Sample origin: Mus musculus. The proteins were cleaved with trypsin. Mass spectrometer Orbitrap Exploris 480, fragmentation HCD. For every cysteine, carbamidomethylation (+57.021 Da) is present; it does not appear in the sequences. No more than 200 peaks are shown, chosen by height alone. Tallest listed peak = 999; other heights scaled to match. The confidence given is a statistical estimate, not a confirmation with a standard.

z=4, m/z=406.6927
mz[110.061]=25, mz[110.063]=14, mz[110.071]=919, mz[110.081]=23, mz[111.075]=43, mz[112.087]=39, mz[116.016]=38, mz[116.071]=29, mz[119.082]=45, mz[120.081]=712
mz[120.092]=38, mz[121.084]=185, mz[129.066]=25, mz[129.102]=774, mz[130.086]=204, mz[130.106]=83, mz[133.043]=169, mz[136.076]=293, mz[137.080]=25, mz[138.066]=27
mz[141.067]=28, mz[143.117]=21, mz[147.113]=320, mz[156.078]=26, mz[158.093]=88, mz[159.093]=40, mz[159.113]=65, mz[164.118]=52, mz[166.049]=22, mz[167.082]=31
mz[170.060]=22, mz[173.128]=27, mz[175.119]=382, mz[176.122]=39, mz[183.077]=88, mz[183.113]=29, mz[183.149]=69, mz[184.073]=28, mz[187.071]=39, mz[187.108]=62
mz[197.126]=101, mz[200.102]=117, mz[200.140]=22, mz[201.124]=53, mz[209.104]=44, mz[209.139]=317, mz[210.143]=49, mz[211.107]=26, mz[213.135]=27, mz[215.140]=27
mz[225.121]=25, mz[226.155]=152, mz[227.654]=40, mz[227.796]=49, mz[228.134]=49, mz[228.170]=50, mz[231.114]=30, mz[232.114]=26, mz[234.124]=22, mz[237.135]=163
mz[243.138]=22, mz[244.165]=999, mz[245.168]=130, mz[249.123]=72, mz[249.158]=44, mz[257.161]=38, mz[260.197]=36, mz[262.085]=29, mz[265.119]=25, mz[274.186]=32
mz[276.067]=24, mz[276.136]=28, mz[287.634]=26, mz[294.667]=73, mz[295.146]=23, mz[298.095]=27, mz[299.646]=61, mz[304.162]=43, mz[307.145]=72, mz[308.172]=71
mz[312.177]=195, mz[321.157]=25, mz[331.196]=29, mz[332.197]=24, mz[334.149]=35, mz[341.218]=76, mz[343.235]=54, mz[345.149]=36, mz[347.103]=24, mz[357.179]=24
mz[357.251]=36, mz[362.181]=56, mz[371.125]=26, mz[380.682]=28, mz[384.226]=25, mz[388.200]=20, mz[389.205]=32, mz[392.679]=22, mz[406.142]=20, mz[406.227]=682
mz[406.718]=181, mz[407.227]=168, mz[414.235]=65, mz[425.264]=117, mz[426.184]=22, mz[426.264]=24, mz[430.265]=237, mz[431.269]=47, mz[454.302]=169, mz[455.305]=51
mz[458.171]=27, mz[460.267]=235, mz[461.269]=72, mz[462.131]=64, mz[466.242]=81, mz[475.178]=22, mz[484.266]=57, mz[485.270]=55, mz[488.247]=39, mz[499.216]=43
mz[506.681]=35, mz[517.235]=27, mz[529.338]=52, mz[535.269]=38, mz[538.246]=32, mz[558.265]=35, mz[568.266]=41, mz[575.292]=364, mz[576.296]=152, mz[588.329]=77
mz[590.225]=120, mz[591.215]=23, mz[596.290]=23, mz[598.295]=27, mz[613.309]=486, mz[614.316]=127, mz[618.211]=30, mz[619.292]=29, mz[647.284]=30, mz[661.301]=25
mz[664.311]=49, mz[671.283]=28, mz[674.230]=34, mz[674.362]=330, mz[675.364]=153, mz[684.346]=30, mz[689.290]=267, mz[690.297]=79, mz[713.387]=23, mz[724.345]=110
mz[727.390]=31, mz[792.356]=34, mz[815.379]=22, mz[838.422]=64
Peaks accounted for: y1 147.113, y2 260.197, y3 357.251, y4 454.302, y4^2 227.654, y7 838.422, y8^2 488.247, y9^2 568.266, b2 228.134, y1-H2O 129.102, y1-NH3 130.086, b2-NH3 211.107, a2 200.140, imm H 110.071, imm F 120.081, imm C(cam) 133.043, imm H 13C 111.075, imm F 13C 121.084, y1-H2O 13C 130.106, y4 13C 455.305
What it could be: {"INNFCHSHCPPIK": 0.99}
Modified residues: only the fixed ones; Elemental formula: C70H106N22O19S2; Monoisotopic mass: 1622.7446 Da; Precursor error: -1.8 ppm; Matched intensity: 27%; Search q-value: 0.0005; Organism: Mus musculus; Order not shown by the fragments: I1-N2, N3-F4, S7-C9
Likely interfering peptide: VKADCDVSVPK, charge 3, m/z 406.55; its peaks: b2 228.170, y2 244.165, y3 343.235, b4 414.235, y4 430.265, y5 529.338, b6 689.290